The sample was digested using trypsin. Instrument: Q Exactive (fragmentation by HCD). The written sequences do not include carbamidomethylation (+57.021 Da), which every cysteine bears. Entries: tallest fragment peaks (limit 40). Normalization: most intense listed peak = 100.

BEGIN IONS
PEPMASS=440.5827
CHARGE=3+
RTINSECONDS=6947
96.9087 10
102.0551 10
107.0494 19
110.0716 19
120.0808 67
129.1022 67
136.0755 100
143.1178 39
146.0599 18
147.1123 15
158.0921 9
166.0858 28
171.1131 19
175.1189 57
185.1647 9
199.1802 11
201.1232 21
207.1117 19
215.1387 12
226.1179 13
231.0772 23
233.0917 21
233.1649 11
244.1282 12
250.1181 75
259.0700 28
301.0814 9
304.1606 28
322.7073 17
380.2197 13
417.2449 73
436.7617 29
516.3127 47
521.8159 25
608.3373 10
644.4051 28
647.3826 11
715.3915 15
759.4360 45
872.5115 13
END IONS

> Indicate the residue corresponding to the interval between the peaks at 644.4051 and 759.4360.
They sit 115.0309 apart, and that matches aspartate (D) (residue mass 115.0269).

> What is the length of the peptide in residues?
11 residues long.

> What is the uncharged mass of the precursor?
The m/z less the proton mass (1.00728), all multiplied by 3, is 1318.726 Da.

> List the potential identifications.
NYGLIDKVIER - 99%

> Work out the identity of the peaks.
175.1189 is y1, 304.1606 is y2, 417.2449 is y3, 516.3127 is y4, 644.4051 is y5, 322.7073 is y5^2, 759.4360 is y6, 380.2197 is y6^2, 872.5115 is y7, 436.7617 is y7^2, 521.8159 is y9^2, 158.0921 is y1-NH3, 250.1181 is a2, 143.1178 is int GL-CO, 171.1131 is int GL, 244.1282 is int DK, 102.0551 is immonium E, 136.0755 is immonium Y

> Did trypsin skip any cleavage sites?
1 missed: after K7.